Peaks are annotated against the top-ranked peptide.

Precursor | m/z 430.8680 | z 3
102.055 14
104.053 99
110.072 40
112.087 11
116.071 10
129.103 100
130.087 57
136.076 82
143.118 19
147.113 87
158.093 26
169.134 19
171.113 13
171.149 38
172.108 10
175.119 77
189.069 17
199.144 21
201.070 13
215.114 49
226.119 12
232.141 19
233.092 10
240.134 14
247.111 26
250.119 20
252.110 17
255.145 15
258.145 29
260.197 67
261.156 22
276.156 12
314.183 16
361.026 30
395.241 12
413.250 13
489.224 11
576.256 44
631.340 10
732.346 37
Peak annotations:
147.113 → y(1)
276.156 → y(2)
631.340 → y(5)
129.103 → y(1)-H2O
130.087 → y(1)-NH3
258.145 → y(2)-H2O
102.055 → immonium E
104.053 → immonium M
110.072 → immonium H
136.076 → immonium Y
Candidate: MNYNHNQIEK (90%)
PTMs: none; Mass error: -0.1 ppm; Intensity explained: 43%; Order not shown by the fragments: M1-H5, N6-I8

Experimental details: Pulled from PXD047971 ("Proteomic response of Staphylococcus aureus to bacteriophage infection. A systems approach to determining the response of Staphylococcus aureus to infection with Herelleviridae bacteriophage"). This one is from Staphylococcus aureus. Conditions of this sample: strain: SA191REV (sequence type 239); material: cells; medium: LB. Proteins were cut into peptides with trypsin. Spectrometer: Q Exactive HF.